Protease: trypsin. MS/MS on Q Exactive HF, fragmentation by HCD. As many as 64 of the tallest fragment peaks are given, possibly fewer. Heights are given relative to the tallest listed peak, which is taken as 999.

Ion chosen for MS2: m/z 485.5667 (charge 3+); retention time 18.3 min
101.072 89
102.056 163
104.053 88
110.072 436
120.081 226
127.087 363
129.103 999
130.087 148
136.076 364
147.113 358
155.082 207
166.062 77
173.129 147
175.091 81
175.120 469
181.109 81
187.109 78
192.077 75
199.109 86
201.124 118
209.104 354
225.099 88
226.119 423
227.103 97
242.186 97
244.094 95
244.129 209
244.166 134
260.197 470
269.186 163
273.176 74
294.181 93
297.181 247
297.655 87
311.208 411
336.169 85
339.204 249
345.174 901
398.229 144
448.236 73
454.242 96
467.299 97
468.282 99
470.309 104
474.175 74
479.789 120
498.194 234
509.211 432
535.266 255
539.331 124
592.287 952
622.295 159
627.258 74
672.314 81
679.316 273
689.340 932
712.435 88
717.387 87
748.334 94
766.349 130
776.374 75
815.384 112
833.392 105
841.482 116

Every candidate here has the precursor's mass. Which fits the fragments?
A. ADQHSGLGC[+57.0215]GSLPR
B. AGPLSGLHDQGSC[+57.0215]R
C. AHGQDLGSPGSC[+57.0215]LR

The answer is C, AHGQDLGSPGSC[+57.0215]LR. Series b and y, matched ions: 4 for A, 3 for B and 13 for C.

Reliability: 99%
Assigned peaks: 592.287 is y(5), 689.340 is y(6), 345.174 is y(6) 2+, 175.120 is y(1), 110.072 is immonium H, 509.211 is b(5), 127.087 is internal PG-CO, 209.104 is b(2), 679.316 is b(7), 535.266 is y(4), 155.082 is internal PG, 622.295 is b(6), 766.349 is b(8), 815.384 is y(8)-H2O, 833.392 is y(8), 244.094 is internal QD, 748.334 is b(8)-H2O, 101.072 is immonium Q, 336.169 is y(6)-H2O 2+, 181.109 is a(2), 672.314 is y(6)-NH3, 776.374 is y(7), 448.236 is y(3)